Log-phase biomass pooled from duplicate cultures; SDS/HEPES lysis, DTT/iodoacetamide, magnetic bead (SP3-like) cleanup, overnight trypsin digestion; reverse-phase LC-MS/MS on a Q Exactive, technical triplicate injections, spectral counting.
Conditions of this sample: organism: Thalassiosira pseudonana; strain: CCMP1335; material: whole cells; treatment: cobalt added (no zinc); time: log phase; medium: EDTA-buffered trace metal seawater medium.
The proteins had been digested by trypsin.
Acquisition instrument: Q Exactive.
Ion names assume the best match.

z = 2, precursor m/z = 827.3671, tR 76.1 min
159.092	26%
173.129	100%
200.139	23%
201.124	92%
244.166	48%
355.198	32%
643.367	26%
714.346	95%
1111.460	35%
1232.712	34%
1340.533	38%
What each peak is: y(2) (244.17) | y(9) (1111.46) | y(11) (1340.53) | b(2) (201.12) | y(3)-H2O (355.20) | a(2) (173.13)
Shortlist:
#1 SLIDNSC(cam)ISC(cam)MEPK: 90%
Modifications: carbamidomethylation on C7 and carbamidomethylation on C10; Theoretical neutral mass: 1652.7208 Da; Explained intensity: 63%; Bond coverage: 4 of 13; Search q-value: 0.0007; Protein match: Uncharacterized protein (THAPSDRAFT_22734, B8C2W5); Residues: 337-350; Observed mass: 1652.720 Da